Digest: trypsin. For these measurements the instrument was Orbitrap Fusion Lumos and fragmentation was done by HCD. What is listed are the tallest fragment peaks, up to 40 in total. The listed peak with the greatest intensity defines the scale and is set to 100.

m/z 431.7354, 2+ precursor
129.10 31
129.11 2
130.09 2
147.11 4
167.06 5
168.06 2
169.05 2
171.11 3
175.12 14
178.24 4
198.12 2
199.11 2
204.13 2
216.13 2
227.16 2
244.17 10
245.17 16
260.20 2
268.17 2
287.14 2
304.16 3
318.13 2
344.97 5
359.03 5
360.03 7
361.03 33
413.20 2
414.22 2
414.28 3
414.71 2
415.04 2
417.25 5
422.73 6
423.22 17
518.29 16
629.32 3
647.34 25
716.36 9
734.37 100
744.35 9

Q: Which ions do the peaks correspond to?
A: {"175.12": "y(1)", "304.16": "y(2)", "417.25": "y(3)", "518.29": "y(4)", "647.34": "y(5)", "734.37": "y(6)", "216.13": "b(2)", "287.14": "y(2)-NH3", "716.36": "y(6)-H2O", "198.12": "b(2)-H2O", "199.11": "b(2)-NH3", "422.73": "precursor-H2O^2+", "423.22": "precursor-NH3^2+", "318.13": "internal-SET", "129.11": "imm R"}

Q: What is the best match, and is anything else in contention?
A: KSETLER (high, 99%)

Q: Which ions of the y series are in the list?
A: y1, y2, y3, y4, y5 and y6.